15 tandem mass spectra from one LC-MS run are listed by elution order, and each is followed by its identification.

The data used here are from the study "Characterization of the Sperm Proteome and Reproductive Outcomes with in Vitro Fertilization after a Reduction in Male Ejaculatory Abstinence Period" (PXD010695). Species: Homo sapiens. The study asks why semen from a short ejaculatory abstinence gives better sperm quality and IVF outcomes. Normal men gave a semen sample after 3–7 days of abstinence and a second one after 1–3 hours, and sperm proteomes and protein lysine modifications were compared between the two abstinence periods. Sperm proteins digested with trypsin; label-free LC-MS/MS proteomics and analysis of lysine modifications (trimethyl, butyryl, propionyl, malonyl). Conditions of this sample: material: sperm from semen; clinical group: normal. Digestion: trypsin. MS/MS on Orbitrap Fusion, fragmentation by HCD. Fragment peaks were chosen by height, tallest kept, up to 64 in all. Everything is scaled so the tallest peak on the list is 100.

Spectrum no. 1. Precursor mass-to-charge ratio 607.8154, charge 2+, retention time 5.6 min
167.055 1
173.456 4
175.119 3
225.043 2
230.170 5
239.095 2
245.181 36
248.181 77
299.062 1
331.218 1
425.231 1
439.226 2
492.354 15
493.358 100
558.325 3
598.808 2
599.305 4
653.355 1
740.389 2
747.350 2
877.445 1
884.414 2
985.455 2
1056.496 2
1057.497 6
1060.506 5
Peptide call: [+229.1629]-THGQSHYR (90%)
Precursor mass error: +0.6 ppm | Matched intensity: 9% | Protein: Protamine-2 (PRM2, P04554) | Location: 47-54
Marked peaks: {"230.170": "intact tag", "599.305": "p-NH3++", "175.119": "y1", "884.414": "y7", "439.226": "b6++", "740.389": "b5", "747.350": "y6", "598.808": "p-H2O++", "877.445": "b6", "331.218": "b1", "653.355": "b4"}

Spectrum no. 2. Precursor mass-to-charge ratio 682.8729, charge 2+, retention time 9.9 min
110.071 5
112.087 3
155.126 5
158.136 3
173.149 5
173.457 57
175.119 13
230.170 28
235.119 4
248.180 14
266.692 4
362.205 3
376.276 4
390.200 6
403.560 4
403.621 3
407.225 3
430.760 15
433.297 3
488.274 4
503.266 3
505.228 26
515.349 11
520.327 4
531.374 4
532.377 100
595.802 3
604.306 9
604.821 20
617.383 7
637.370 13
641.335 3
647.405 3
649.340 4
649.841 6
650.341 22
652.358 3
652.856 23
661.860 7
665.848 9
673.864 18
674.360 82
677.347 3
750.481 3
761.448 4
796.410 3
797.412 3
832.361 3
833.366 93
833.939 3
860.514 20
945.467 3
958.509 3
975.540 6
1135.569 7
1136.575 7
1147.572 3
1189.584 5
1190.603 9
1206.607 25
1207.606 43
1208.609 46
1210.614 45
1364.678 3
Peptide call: [+229.1629]-C[+57.0215]DVNDK[+229.1629]R (99%)
Precursor mass error: +2.1 ppm | Matched intensity: 48% | Protein: Ras-related protein Rab-8A (RAB8A, P61006) | Location: 123-129
Marked peaks: {"532.377": "y2", "833.366": "b5", "674.360": "p-NH3++", "230.170": "intact tag", "505.228": "b2", "860.514": "y5", "673.864": "p-H2O++", "430.760": "y5++", "175.119": "y1", "515.349": "y2-NH3", "390.200": "b1", "975.540": "y6", "761.448": "y4", "488.274": "y6++", "647.405": "y3", "362.205": "a1", "112.087": "imm(R-NH3)", "958.509": "y6-NH3"}

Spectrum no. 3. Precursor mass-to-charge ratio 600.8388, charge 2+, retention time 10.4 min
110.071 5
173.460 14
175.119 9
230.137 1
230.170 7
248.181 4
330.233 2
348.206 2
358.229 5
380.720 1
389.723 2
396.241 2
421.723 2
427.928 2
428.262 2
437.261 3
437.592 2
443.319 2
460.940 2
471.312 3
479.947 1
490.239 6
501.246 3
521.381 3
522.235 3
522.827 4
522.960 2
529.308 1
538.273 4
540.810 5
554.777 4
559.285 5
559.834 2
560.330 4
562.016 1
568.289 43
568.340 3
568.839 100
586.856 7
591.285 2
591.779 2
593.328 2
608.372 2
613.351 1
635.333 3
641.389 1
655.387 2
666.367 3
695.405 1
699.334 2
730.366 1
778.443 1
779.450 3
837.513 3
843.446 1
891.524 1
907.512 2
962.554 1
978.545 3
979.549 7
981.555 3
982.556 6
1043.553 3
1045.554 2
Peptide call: [+229.1629]-QIHSM[+15.9949]IAR (90%)
Precursor mass error: -1.4 ppm | Matched intensity: 46% | Protein: Semaphorin-3C (SEMA3C, Q99985) | Location: 257-264
Marked peaks: {"568.839": "p-CH4SO++", "175.119": "y1", "230.170": "intact tag", "110.071": "imm(H)", "358.229": "b1", "779.450": "y7-CH4SO", "666.367": "y6-CH4SO", "471.312": "b2", "608.372": "b3", "421.723": "b5++", "348.206": "b4++", "443.319": "a2", "330.233": "a1", "695.405": "b4", "843.446": "y7", "529.308": "y5-CH4SO", "891.524": "b6-CH4SO", "730.366": "y6", "778.443": "b5-CH4SO"}

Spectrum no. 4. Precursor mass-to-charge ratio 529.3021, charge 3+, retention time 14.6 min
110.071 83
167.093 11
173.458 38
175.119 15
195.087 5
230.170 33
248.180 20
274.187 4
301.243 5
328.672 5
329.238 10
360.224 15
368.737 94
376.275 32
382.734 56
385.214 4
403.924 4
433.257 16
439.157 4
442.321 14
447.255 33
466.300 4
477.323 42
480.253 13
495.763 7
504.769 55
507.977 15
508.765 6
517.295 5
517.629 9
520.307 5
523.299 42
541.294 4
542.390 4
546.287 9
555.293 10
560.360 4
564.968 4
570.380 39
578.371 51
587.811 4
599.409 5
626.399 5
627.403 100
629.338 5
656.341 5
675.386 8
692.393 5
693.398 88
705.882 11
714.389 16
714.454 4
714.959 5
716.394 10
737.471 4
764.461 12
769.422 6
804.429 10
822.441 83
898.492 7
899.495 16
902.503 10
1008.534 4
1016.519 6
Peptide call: [+229.1629]-VLQGHEDTTK[+229.1629] (99%)
Precursor mass error: -2.0 ppm | Matched intensity: 71% | Protein: TBC1 domain family member 8 (TBC1D8, O95759) | Location: 790-799
Marked peaks: {"627.403": "b4", "693.398": "y4", "110.071": "imm(H)", "822.441": "y5", "382.734": "b5++", "504.769": "b7++", "578.371": "y3", "523.299": "p-H2O+++", "477.323": "y2", "570.380": "b3", "230.170": "intact tag", "447.255": "b6++", "376.275": "y1", "442.321": "b2", "480.253": "y6++", "764.461": "b5", "167.093": "int GH-CO", "804.429": "y5-H2O", "555.293": "b8++", "329.238": "b1", "546.287": "b8-H2O++", "675.386": "y4-H2O", "495.763": "b7-H2O++", "1016.519": "y7", "508.765": "y7++", "195.087": "int GH", "629.338": "y9++", "599.409": "a4", "301.243": "a1", "560.360": "y3-H2O", "1008.534": "b7", "439.157": "int GHED", "542.390": "a3"}

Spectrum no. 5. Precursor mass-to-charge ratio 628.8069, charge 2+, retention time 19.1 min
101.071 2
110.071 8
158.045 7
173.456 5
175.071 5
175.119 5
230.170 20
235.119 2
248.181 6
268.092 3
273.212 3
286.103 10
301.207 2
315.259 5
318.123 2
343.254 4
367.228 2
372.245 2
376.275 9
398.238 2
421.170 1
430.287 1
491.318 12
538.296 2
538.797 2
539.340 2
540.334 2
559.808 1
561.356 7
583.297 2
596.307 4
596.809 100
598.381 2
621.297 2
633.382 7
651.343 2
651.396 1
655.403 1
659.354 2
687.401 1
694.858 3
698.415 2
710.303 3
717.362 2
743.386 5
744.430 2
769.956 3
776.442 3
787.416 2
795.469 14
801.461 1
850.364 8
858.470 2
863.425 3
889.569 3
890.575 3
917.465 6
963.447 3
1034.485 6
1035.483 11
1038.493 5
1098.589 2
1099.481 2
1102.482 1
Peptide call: [+229.1629]-LGM[+15.9949]GFGNC[+57.0215]R (90%)
Precursor mass error: -1.0 ppm | Matched intensity: 43% | Protein: ADP-ribosylation factor GTPase-activating protein 3 (ARFGAP3, Q9NP61) | Location: 305-313
Marked peaks: {"596.809": "p-CH4SO++", "230.170": "intact tag", "850.364": "y8-CH4SO", "175.119": "y1", "315.259": "a1", "343.254": "b1", "710.303": "y6", "858.470": "b7-CH4SO", "318.123": "y2-NH3", "744.430": "b6-CH4SO", "540.334": "b4-CH4SO", "687.401": "b5-CH4SO"}

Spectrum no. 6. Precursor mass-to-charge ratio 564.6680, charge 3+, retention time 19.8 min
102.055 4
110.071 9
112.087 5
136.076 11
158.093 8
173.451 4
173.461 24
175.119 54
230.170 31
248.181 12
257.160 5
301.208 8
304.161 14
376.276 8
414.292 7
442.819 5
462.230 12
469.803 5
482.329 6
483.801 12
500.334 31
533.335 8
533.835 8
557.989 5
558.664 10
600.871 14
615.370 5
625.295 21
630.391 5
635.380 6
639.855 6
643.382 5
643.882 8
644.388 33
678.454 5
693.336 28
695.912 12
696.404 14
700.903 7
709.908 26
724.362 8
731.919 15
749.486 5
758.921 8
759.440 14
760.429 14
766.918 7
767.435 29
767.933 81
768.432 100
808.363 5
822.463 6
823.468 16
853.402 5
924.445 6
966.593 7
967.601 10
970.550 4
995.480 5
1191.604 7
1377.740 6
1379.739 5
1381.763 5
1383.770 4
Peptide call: [+229.1629]-ALLK[+229.1629]DSNSMVR (99%)
Precursor mass error: +0.9 ppm | Matched intensity: 37% | Protein: Radial spoke head 14 homolog (RSPH14, Q9UHP6) | Location: 74-84
Marked peaks: {"175.119": "y1", "644.388": "b8++", "230.170": "intact tag", "500.334": "b5++", "693.336": "y6", "709.908": "b9++", "759.440": "b10++", "600.871": "b7++", "696.404": "y10++", "558.664": "p-H2O+++", "301.208": "b1", "158.093": "y1-NH3", "414.292": "b2", "700.903": "b9-H2O++", "635.380": "b8-H2O++", "639.855": "y9++", "112.087": "imm(R-NH3)", "257.160": "y2-NH3", "442.819": "b4++", "808.363": "y7"}
Likely also present: [+229.1629]-LRPVAAEVYGTER [z=3] - y2 304.161, y4 462.230, y5 625.295, y6 724.362, y7 853.402, y8 924.445, b7 966.593, y9 995.480, y11 1191.604

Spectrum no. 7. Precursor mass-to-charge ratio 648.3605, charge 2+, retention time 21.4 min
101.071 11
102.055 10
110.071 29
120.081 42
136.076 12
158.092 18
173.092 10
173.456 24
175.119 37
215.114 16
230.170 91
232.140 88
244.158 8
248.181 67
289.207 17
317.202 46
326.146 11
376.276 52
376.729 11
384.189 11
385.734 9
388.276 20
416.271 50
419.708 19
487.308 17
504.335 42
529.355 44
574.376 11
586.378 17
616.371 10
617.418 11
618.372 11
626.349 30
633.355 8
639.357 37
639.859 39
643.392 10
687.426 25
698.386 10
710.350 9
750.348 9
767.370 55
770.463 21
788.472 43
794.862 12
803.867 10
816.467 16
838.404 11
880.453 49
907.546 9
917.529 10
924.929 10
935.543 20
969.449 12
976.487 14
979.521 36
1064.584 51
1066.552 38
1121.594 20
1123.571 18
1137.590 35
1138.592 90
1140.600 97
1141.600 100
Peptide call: [+229.1629]-SVIGTTFEGR (99%)
Precursor mass error: -1.5 ppm | Matched intensity: 50% | Protein: Carboxypeptidase B (CPB1, P15086) | Location: 143-152
Marked peaks: {"230.170": "intact tag", "232.140": "y2", "767.370": "y7", "1064.584": "b8", "416.271": "b2", "880.453": "y8", "317.202": "b1", "529.355": "b3", "788.472": "b6", "120.081": "imm(F)", "639.859": "p-H2O++ isotope", "175.119": "y1", "639.357": "p-H2O++", "979.521": "y9", "687.426": "b5", "770.463": "b6-H2O", "388.276": "a2", "935.543": "b7", "158.092": "y1-NH3", "586.378": "b4", "289.207": "a1", "215.114": "y2-NH3", "384.189": "y7++", "102.055": "imm(E)", "917.529": "b7-H2O", "710.350": "y6", "750.348": "y7-NH3", "907.546": "a7"}

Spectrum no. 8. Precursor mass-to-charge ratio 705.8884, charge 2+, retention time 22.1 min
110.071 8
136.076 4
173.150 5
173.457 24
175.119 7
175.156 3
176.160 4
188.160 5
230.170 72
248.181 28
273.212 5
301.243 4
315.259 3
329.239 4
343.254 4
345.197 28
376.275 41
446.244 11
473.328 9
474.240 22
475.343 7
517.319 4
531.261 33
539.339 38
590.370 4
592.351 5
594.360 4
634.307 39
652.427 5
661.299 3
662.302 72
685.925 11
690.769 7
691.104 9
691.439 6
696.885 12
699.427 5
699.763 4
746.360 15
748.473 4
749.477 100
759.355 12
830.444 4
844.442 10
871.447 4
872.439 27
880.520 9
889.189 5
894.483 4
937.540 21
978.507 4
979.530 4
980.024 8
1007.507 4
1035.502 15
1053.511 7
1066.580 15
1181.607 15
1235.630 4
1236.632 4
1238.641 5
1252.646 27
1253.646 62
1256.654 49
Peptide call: [+229.1629]-DEGMPIYK[+229.1629] (99%)
Precursor mass error: -0.6 ppm | Matched intensity: 59% | Protein: DnaJ homolog subfamily A member 4 (DNAJA4, Q8WW22) | Location: 306-313
Marked peaks: {"749.477": "y4", "230.170": "intact tag", "662.302": "b4", "376.275": "y1", "634.307": "a4", "539.339": "y2", "531.261": "b3", "345.197": "b1", "872.439": "b6", "474.240": "b2", "937.540": "y6", "1035.502": "b7", "1066.580": "y7", "696.885": "p-H2O++", "759.355": "b5", "446.244": "a2", "844.442": "a6", "880.520": "y5", "652.427": "y3", "136.076": "imm(Y)", "1007.507": "a7"}

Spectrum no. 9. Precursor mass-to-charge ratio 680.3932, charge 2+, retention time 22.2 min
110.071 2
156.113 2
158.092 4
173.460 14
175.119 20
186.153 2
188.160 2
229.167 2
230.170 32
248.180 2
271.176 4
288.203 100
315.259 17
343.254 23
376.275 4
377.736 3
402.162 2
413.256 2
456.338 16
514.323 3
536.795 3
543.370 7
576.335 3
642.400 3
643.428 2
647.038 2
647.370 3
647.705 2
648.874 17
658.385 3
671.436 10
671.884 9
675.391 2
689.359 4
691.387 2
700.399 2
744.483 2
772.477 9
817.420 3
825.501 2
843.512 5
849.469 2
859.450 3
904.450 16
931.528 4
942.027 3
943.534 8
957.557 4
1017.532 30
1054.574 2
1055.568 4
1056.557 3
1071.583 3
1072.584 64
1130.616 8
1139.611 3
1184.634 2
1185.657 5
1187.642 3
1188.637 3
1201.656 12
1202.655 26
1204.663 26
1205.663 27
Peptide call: [+229.1629]-ILSQTANDLR (99%)
Precursor mass error: -0.2 ppm | Matched intensity: 62% | Protein: Tektin-1 (TEKT1, Q969V4) | Location: 245-254
Marked peaks: {"288.203": "y2", "1072.584": "b8", "230.170": "intact tag", "1017.532": "y9", "343.254": "b1", "175.119": "y1", "315.259": "a1", "904.450": "y8", "456.338": "b2", "671.884": "p-NH3++", "772.477": "b5", "543.370": "b3", "1185.657": "b9", "843.512": "b6", "271.176": "y2-NH3", "158.092": "y1-NH3", "957.557": "b7", "689.359": "y6", "817.420": "y7", "825.501": "b6-H2O", "402.162": "int TAND", "1054.574": "b8-H2O", "744.483": "a5"}

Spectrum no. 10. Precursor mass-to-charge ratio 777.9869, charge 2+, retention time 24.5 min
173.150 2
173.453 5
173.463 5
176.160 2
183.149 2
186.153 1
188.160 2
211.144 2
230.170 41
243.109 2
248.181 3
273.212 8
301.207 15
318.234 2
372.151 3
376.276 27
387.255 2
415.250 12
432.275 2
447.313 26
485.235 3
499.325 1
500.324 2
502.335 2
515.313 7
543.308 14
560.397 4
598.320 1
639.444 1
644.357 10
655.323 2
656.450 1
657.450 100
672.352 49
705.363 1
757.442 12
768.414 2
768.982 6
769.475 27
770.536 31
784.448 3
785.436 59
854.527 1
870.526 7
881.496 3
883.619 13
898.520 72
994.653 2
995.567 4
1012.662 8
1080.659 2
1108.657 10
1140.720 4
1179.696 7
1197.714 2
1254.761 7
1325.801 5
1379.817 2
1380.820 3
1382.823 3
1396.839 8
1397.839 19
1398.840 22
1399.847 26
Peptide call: [+229.1629]-ANQEILPIAK[+229.1629] (99%)
Precursor mass error: +2.9 ppm | Matched intensity: 83% | Protein: Sodium/potassium-transporting ATPase subunit alpha-4 (ATP1A4, Q13733) | Location: 443-452
Marked peaks: {"657.450": "y4", "898.520": "b6", "785.436": "b5", "672.352": "b4", "230.170": "intact tag", "770.536": "y5", "376.276": "y1", "769.475": "p-NH3++", "447.313": "y2", "301.207": "b1", "543.308": "b3", "883.619": "y6", "415.250": "b2", "757.442": "a5", "1108.657": "b8", "644.357": "a4", "273.212": "a1", "1012.662": "y7", "515.313": "a3", "1179.696": "b9", "870.526": "a6", "1254.761": "y9", "768.982": "p-H2O++", "1140.720": "y8", "995.567": "b7", "560.397": "y3", "881.496": "b6-NH3", "372.151": "int NQE", "485.235": "int NQEI", "387.255": "a2", "655.323": "b4-NH3", "183.149": "int LP-CO", "243.109": "int NQ", "768.414": "b5-NH3", "994.653": "y7-H2O", "1080.659": "a8", "211.144": "int LP"}

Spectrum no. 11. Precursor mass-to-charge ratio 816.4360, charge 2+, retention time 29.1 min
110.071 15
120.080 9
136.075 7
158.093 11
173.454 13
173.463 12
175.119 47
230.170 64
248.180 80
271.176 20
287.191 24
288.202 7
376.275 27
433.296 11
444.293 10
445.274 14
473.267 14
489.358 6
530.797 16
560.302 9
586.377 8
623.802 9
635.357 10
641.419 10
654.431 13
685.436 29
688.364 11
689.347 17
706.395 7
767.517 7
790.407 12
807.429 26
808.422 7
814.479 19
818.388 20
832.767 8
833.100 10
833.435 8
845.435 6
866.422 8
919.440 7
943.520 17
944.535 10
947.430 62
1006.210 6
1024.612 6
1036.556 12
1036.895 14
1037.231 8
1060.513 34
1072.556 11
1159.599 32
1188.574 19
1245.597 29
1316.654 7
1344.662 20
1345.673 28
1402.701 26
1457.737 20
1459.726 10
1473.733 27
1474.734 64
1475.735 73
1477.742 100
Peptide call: [+229.1629]-GWSEEELQGVLR (99%)
Precursor mass error: +3.5 ppm | Matched intensity: 47% | Protein: Dipeptidase 2 (DPEP2, Q9H4A9) | Location: 379-390
Marked peaks: {"230.170": "intact tag", "947.430": "b6", "175.119": "y1", "1060.513": "b7", "1159.599": "y10", "685.436": "y6", "1245.597": "b9", "1345.673": "y11", "807.429": "p-H2O++", "287.191": "b1", "1457.737": "b11", "818.388": "b5", "271.176": "y2-NH3", "1344.662": "b10", "814.479": "y7", "1188.574": "b8", "943.520": "y8", "689.347": "b4", "445.274": "a2", "473.267": "b2", "1072.556": "y9", "158.093": "y1-NH3", "444.293": "y4", "560.302": "b3", "919.440": "a6", "288.202": "y2"}

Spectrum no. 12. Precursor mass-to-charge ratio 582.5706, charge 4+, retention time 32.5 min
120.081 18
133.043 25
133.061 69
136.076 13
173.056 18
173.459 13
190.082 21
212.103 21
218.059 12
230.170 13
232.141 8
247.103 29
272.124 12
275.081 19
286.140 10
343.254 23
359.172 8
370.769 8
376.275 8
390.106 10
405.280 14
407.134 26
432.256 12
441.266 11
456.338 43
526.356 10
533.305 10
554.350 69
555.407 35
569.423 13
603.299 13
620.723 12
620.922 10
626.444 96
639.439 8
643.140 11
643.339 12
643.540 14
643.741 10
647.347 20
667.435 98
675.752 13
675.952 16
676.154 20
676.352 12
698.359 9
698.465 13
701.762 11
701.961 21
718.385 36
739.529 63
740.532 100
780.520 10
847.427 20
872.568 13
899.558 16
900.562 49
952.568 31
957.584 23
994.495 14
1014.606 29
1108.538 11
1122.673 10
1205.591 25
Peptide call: [+229.1629]-PGGLLLGDVAPNFEANTTVGR (99%)
Precursor mass error: +2.1 ppm | Matched intensity: 33% | Protein: Peroxiredoxin-6 (PRDX6, P30041) | Location: 2-22
Marked peaks: {"667.435": "b5", "554.350": "b4", "718.385": "y7", "952.568": "b8", "1205.591": "y11", "647.347": "y6", "847.427": "y8", "120.081": "imm(F)", "994.495": "y9", "603.299": "y11++", "230.170": "intact tag", "432.256": "y4", "272.124": "int GDV", "441.266": "b3", "1108.538": "y10", "1122.673": "b10", "780.520": "b6", "533.305": "y5", "526.356": "a4", "286.140": "int LGD", "359.172": "int PNF", "639.439": "a5", "232.141": "y2"}

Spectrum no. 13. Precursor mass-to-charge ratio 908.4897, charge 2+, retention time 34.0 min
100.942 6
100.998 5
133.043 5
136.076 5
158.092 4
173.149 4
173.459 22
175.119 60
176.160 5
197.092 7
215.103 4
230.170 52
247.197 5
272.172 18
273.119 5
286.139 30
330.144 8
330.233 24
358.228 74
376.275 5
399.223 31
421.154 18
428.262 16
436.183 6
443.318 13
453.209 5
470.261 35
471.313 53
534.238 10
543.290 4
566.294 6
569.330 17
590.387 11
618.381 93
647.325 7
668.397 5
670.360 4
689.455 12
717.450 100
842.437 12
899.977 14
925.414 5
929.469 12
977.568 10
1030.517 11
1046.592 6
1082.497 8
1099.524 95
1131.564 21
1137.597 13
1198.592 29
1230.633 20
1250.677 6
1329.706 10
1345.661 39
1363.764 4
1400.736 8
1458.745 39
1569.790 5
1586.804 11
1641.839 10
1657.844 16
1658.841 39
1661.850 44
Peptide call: [+229.1629]-QLFVPYC[+57.0215]ILYDR (99%)
Precursor mass error: +3.1 ppm | Matched intensity: 64% | Protein: FAD synthase (FLAD1, Q8NFF5) | Location: 531-542
Marked peaks: {"717.450": "b4", "1099.524": "y8", "618.381": "b3", "358.228": "b1", "175.119": "y1", "471.313": "b2", "230.170": "intact tag", "1458.745": "y11", "1345.661": "y10", "1198.592": "y9", "330.233": "a1", "421.154": "int PYC[+57.0215]", "899.977": "p-NH3++", "443.318": "a2", "1137.597": "b7", "689.455": "a4", "590.387": "a3", "977.568": "b6", "534.238": "int PYC[+57.0215]I", "1082.497": "y8-NH3", "647.325": "int PYC[+57.0215]IL", "566.294": "y4", "436.183": "y3-NH3", "1250.677": "b8", "273.119": "y2-NH3", "453.209": "y3", "136.076": "imm(Y)", "133.043": "imm(C(cam))", "1363.764": "b9", "158.092": "y1-NH3"}

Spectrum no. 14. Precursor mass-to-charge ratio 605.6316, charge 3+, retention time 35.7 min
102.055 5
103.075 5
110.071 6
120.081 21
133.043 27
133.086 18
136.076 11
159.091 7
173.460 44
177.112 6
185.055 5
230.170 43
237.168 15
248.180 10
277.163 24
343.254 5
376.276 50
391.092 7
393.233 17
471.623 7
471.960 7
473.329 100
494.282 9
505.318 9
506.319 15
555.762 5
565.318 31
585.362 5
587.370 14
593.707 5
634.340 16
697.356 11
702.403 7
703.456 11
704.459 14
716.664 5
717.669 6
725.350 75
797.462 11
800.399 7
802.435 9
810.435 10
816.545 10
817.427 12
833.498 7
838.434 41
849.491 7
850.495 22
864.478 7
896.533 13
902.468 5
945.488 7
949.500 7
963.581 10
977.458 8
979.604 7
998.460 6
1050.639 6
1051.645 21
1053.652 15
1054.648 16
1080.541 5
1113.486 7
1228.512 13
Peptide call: [+229.1629]-YTAC[+57.0215]LC[+57.0215]DDNPK[+229.1629] (99%)
Precursor mass error: -0.8 ppm | Matched intensity: 54% | Protein: Prolactin-inducible protein (PIP, P12273) | Location: 86-96
Marked peaks: {"473.329": "y2", "725.350": "b4", "376.276": "y1", "230.170": "intact tag", "838.434": "b5", "565.318": "b3", "133.043": "imm(C(cam))", "393.233": "b1", "237.168": "y2++", "587.370": "y3", "1228.512": "b8", "817.427": "y5", "697.356": "a4", "136.076": "imm(Y)", "810.435": "a5", "494.282": "b2", "977.458": "y6", "1113.486": "b7", "702.403": "y4", "391.092": "int C[+57.0215]DD", "800.399": "y5-NH3", "998.460": "b6"}

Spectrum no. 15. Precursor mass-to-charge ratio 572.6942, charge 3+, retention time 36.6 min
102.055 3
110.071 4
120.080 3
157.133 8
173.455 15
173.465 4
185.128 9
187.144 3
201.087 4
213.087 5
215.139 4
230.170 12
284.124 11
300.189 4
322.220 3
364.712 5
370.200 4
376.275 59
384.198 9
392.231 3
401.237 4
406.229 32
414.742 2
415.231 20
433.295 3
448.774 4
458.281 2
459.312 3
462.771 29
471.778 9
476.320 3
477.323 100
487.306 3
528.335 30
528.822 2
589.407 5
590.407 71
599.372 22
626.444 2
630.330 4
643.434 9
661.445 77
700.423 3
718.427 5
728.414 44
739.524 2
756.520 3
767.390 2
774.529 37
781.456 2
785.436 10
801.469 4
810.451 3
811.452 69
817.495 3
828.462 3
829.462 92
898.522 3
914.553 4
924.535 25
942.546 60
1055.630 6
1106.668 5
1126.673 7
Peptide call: [+229.1629]-NAIAETIIALTK[+229.1629] (99%)
Precursor mass error: +0.5 ppm | Matched intensity: 77% | Protein: E3 ubiquitin-protein ligase MYCBP2 (MYCBP2, O75592) | Location: 4197-4208
Marked peaks: {"477.323": "y2", "829.462": "b6", "661.445": "y4", "590.407": "y3", "811.452": "b6-H2O", "942.546": "b7", "376.275": "y1", "728.414": "b5", "774.529": "y5", "528.335": "b3", "924.535": "b7-H2O", "599.372": "b4", "230.170": "intact tag", "185.128": "int AI", "643.434": "y4-H2O", "157.133": "int AI-CO", "1126.673": "b9", "1055.630": "b8", "201.087": "int AE", "801.469": "a6", "215.139": "int TI", "914.553": "a7", "756.520": "y5-H2O", "700.423": "a5", "322.220": "y4-H2O++", "459.312": "y2-H2O", "102.055": "imm(E)", "187.144": "int TI-CO"}
Likely also present: [+229.1629]-DIDGHMVNLDK[+229.1629] [z=3] - b2 458.281, b4 630.330, y4 718.427, b5 767.390, y5 817.495